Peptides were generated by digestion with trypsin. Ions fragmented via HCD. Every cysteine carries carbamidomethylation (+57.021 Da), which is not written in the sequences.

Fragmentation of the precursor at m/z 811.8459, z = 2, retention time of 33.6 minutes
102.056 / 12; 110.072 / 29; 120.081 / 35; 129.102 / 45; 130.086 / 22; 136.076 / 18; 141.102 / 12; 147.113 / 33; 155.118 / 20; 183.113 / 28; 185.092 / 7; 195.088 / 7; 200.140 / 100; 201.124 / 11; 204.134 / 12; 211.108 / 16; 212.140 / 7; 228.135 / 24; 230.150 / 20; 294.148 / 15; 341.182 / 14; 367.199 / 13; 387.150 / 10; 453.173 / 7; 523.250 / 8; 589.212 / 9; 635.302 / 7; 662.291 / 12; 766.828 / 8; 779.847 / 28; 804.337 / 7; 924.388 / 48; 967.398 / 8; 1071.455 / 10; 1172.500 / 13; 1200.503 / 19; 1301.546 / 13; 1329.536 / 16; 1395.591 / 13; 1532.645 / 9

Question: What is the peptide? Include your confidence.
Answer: RMTGSEFDFEEM(ox)K (confidence 0.99)

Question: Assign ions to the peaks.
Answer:
- b8, 924.388
- y1-H2O, 129.102
- F immonium, 120.081
- y1, 147.113
- p-CH4SO 2+, 779.847
- y1-NH3, 130.086
- y2-CH4SO, 230.150
- b10, 1200.503
- b11, 1329.536
- y2, 294.148
- a11, 1301.546
- a10, 1172.500
- b6, 662.291
- E immonium, 102.056
- b9, 1071.455
- y5-CH4SO, 635.302

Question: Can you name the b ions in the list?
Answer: b6, b8, b9, b10 and b11.

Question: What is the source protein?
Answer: Rab GDP dissociation inhibitor beta (Gdi2, Q61598), residues 423 to 435.